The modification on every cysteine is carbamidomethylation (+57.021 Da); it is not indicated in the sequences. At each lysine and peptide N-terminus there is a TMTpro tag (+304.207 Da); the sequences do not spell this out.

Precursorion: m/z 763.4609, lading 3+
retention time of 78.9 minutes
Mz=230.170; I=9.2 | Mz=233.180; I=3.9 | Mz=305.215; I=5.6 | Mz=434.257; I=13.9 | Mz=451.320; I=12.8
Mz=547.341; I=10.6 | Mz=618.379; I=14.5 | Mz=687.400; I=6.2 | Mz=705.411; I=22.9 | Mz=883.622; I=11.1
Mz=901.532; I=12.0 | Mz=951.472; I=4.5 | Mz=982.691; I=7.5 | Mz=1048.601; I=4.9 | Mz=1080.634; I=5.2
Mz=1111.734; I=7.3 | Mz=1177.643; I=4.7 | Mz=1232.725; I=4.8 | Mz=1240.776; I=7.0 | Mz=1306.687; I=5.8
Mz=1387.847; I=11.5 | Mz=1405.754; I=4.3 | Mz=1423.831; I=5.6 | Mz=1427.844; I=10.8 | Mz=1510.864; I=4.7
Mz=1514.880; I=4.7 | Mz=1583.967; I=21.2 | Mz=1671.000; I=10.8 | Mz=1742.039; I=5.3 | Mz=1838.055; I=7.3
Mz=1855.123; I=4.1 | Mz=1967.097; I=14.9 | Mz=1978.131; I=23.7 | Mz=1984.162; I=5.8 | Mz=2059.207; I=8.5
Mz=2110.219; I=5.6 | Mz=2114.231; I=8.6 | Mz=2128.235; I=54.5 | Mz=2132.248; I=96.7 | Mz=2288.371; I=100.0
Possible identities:
1) ELASPVFEEVKK [near certain, 99%]
PTMs: only the fixed ones | Calculated mass: 2287.3609 Da | Error: -0.0 ppm | Explained intensity: 53% | Cleavages seen: 10 of 11 | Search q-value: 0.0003 | Taxon: Rattus norvegicus | Precursor neutral mass: 2287.361 Da | Stretches of unproven order: P5-V6
Marked peaks:
- 305.215: cleaved tag
- 434.257: b1+
- 451.320: y1+
- 547.341: b2+
- 618.379: b3+
- 687.400: b4-H2O+
- 705.411: b4+
- 883.622: y2+
- 901.532: b6+
- 982.691: y3+
- 1048.601: b7+
- 1111.734: y4+
- 1177.643: b8+
- 1240.776: y5+
- 1306.687: b9+
- 1387.847: y6+
- 1405.754: b10+
- 1583.967: y8+
- 1671.000: y9+
- 1742.039: y10+
- 1838.055: b11+
- 1855.123: y11+
- 2288.371: prec+

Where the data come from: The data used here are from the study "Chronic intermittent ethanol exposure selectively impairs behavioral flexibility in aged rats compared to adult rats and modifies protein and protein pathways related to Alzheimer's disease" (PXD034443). Organism(s): Rattus norvegicus. Recorded for this sample: material: hippocampus; time: young adult (8 weeks old at start); tmt mix: ethanol gavage and water gavage rats; fraction: 4. Proteins were cut into peptides with trypsin. For these measurements the instrument was Q Exactive HF.